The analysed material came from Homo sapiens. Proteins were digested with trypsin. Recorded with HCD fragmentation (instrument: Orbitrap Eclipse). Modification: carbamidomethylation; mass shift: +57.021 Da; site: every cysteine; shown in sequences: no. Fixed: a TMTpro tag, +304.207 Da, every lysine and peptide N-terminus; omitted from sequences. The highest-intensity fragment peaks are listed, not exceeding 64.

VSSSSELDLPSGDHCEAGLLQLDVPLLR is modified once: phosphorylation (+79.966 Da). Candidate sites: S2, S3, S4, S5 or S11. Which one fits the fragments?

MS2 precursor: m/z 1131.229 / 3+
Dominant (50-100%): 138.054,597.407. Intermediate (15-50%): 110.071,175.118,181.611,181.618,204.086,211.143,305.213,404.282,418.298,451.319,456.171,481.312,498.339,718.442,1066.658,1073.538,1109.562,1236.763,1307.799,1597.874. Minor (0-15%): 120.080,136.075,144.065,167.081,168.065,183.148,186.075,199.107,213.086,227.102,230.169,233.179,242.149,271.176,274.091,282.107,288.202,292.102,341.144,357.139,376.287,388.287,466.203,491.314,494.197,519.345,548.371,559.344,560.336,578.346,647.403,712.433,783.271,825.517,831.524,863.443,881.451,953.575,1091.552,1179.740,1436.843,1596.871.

The assignment to S11 agrees with b6 at 881.451 and b8 at 1109.562, while the assignment to S5 does not. Take b6 at 881.451 and b8 at 1109.562: this evidence fits S11 and not S4. A fit to b3 at 578.346, b6 at 881.451 and b8 at 1109.562 is obtained with S11 and not with S3. The modification resides on S11; written in full, VSSSSELDLPS[+79.9663]GDHCEAGLLQLDVPLLR.

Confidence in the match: highly likely
What each peak is: 110.07 -> imm(H) | 175.12 -> y1 | 183.15 -> internal LP-CO | 211.14 -> internal LP | 242.15 -> internal LQ | 271.18 -> y2-NH3 | 288.20 -> y2 | 305.21 -> cleaved tag | 376.29 -> a1 | 404.28 -> b1 | 481.31 -> y4-NH3 | 491.31 -> b2 | 498.34 -> y4 | 560.34 -> b3-H2O | 578.35 -> b3 | 597.41 -> y5 | 712.43 -> y6 | 825.52 -> y7 | 863.44 -> b6-H2O | 881.45 -> b6 | 953.58 -> y8 | 1066.66 -> y9 | 1091.55 -> b8-H2O | 1109.56 -> b8 | 1179.74 -> y10 | 1236.76 -> y11 | 1307.80 -> y12 | 1436.84 -> y13 | 1596.87 -> y14 | 1597.87 -> y14 M+1